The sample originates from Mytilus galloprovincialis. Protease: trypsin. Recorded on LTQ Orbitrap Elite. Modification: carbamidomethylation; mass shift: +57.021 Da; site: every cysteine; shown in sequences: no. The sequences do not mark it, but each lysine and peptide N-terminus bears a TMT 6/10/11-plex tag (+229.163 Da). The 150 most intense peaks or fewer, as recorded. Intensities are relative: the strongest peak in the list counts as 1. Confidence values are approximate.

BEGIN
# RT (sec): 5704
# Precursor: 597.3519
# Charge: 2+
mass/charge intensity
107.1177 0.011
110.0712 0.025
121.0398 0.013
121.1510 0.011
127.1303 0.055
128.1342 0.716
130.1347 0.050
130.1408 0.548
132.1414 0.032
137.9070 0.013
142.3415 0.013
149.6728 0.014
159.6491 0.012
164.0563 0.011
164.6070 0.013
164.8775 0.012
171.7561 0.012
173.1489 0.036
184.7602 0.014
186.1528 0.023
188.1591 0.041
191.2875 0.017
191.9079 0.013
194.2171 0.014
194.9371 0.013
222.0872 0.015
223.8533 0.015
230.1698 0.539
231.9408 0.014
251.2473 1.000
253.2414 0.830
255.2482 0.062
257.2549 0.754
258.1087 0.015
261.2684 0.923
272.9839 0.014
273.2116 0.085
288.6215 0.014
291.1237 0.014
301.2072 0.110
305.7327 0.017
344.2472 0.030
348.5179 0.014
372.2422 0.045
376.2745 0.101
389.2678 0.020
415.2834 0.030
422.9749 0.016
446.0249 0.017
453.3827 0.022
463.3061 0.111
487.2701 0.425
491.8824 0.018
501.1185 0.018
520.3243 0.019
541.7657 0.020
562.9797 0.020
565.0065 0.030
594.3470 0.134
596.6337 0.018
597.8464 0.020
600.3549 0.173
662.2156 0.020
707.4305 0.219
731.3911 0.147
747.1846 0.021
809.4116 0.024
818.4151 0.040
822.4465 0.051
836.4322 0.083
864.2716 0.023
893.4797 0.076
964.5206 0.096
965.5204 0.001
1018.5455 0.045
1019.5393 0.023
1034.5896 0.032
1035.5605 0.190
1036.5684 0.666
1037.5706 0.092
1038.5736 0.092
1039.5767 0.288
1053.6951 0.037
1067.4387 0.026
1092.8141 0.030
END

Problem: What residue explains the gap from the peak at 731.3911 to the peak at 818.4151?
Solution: Difference 87.0240, in line with serine (S) (residue mass 87.0320).

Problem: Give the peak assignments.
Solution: 376.2745: y1 +K, 463.3061: y2 +S, 594.3470: y3 +M, 707.4305: y4 +L, 822.4465: y5 +D, 893.4797: y6 +A, 301.2072: b1 +A, 372.2422: b2 +A, 487.2701: b3 +D, 600.3549: b4 +L, 731.3911: b5 +M, 818.4151: b6 +S, 273.2116: a1, 344.2472: a2, 230.1698: cleaved tag, 127.1303: tag reporter, 128.1342: tag reporter, 130.1347: tag reporter, 130.1408: tag reporter

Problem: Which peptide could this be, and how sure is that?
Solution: AADLMSK
Conf.: 0.99
Next best: none close

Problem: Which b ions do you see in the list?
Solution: b1, b2, b3, b4, b5 and b6.

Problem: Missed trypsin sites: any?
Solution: Count: 0.